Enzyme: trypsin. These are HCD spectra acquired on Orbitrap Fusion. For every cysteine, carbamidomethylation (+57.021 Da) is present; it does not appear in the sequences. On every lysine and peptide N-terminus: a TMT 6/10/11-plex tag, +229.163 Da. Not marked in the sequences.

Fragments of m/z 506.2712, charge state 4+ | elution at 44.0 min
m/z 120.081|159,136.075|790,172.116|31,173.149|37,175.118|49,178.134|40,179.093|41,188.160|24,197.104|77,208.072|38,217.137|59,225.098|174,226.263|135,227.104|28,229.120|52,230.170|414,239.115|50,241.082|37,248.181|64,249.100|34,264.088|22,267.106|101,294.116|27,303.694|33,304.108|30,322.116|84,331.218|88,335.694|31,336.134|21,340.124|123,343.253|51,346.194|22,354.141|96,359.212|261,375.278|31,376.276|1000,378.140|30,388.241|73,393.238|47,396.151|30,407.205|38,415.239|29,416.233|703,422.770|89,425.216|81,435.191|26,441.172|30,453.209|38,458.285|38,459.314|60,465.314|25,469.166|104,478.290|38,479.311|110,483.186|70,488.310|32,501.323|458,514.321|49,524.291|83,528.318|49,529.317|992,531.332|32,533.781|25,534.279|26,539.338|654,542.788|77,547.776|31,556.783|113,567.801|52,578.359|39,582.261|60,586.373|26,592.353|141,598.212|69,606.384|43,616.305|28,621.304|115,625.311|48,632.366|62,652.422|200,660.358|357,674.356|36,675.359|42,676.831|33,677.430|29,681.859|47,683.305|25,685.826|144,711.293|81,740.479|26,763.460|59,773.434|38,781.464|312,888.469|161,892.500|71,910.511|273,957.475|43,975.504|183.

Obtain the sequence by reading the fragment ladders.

The 4+ precursor ion, m/z 506.2712, has neutral mass 2021.056 Da.

The y ions, taken from the C-terminus, build up from water plus a proton (19.018):
y1 376.276: +357.258 = K(+229.16)
y2 539.338: +163.062 = Y
y3 652.422: +113.084 = L/I
y4 781.464: +129.042 = E
y5 910.511: +129.047 = E
Last y -> MH+ (whole peptide): 1111.55 = a stretch that the mass alone does not identify

Start at 1.007 (a proton) and follow the b series from the N-terminus:
b1 359.212: +358.205 = E with the terminal +229.16
b2 416.233: +57.021 = G
b3 529.317: +113.084 = L/I
b4 660.358: +131.041 = M
b5 773.434: +113.076 = L/I
b6 888.469: +115.035 = D
b7 975.504: +87.035 = S

Given the precursor mass, the b ion at 975.504 and the y ion at 910.511 break bonds that are 137.06 apart: H

The matched peptide is EGLMLDSHEELYK, calculated mass 2021.055 Da. These steps cannot tell L from I.

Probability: 99%
Fragment annotation: imm Y (136.075) | internal-SH-CO (197.104) | internal-SH (225.098) | internal-LD (229.120) | whole tag (230.170) | internal-HE-CO (239.115) | internal-HE-H2O (249.100) | internal-HE (267.106) | internal-DSH-H2O (322.116) | a1 (331.218) | internal-DSH (340.124) | internal-SHE (354.141) | b1 (359.212) | y1 (376.276) | internal-HEE-H2O (378.140) | a2 (388.241) | internal-HEE (396.151) | internal-GLML (415.239) | b2 (416.233) | internal-LDSH (453.209) | internal-DSHE (469.166) | internal-SHEE (483.186) | a3 (501.323) | y6++ (524.291) | b3 (529.317) | y2 (539.338) | b8-H2O++ (547.776) | b8++ (556.783) | y7++ (567.801) | y8-H2O++ (616.305) | b9++ (621.304) | y8++ (625.311) | a4 (632.366) | y3 (652.422) | b4 (660.358) | y9++ (681.859) | b10++ (685.826) | y4-H2O (763.460) | b5 (773.434) | y4 (781.464) | b6 (888.469) | y5-H2O (892.500) | y5 (910.511) | b7 (975.504)